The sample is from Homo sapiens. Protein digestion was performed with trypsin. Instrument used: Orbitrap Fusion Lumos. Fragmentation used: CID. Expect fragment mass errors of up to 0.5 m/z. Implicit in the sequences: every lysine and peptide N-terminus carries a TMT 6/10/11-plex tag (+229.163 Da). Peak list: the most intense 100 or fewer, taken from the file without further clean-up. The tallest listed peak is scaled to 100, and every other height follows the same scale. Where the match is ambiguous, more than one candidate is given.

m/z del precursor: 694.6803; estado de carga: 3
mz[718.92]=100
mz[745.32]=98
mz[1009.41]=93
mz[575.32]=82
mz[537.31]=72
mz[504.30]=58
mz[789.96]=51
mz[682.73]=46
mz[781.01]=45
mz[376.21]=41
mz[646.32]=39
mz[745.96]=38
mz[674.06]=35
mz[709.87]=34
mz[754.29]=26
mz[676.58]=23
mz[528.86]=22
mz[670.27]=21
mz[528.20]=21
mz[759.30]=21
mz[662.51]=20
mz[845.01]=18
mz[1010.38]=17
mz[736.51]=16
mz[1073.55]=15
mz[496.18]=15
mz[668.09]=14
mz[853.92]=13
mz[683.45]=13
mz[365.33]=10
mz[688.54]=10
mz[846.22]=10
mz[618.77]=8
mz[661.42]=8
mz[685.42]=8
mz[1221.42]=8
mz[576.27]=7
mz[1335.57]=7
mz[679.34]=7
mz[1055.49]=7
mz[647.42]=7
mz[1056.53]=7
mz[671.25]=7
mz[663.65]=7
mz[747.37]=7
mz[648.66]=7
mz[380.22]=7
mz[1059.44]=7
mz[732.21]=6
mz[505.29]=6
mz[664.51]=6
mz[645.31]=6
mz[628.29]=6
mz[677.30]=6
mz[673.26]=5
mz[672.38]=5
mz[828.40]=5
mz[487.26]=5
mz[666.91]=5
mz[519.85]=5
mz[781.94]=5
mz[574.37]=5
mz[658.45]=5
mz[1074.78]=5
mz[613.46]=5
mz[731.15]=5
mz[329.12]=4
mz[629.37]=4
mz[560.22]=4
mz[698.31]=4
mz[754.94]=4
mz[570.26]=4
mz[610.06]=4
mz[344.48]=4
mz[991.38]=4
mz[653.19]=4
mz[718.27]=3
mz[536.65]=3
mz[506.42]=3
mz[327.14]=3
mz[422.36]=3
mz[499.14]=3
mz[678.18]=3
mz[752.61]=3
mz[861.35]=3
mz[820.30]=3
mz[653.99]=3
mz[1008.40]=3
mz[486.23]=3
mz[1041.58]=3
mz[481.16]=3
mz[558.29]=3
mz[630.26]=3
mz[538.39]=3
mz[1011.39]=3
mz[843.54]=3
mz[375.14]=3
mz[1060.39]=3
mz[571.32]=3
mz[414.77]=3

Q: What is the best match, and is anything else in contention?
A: NTDQASM[Dioxidation]PDNTAAQK
Posterior probability: 90%
Competing matches: none

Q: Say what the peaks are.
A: 376.21 (y1), 486.23 (y2-H2O), 487.26 (y2-NH3), 496.18 (b7-H2O 2+), 504.30 (y2), 528.20 (y8-H2O 2+), 537.31 (y8 2+), 558.29 (y3-NH3), 560.22 (b3), 575.32 (y3), 576.27 (y3 isotope), 618.77 (y9 2+), 646.32 (y4), 647.42 (y4 isotope), 662.51 (y10 2+), 668.09 (b10 2+), 670.27 (b4-H2O), 709.87 (b11-H2O 2+), 718.92 (b11 2+), 745.32 (b12-H2O 2+), 747.37 (y5), 754.29 (b12 2+), 759.30 (b5), 781.01 (b13-H2O 2+), 789.96 (b13 2+), 828.40 (b6-H2O), 845.01 (b14-H2O 2+), 853.92 (b14 2+), 991.38 (b7-H2O), 1009.41 (b7), 1010.38 (b7 isotope), 1073.55 (y8), 1221.42 (b9), 1335.57 (b10)

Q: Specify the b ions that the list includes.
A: b3, b5, b7, b9, b10, b11, b12, b13 and b14.

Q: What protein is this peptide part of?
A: Myosin-11 (MYH11, P35749), residues 366 to 380; it is shared, with other genes numbering 1.

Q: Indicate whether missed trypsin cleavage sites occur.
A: No missed cleavages.

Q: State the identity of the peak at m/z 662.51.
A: The m/z 662.51 peak is y10 2+, meaning the last 10 residues (SMPDNTAAQK), charge 2+.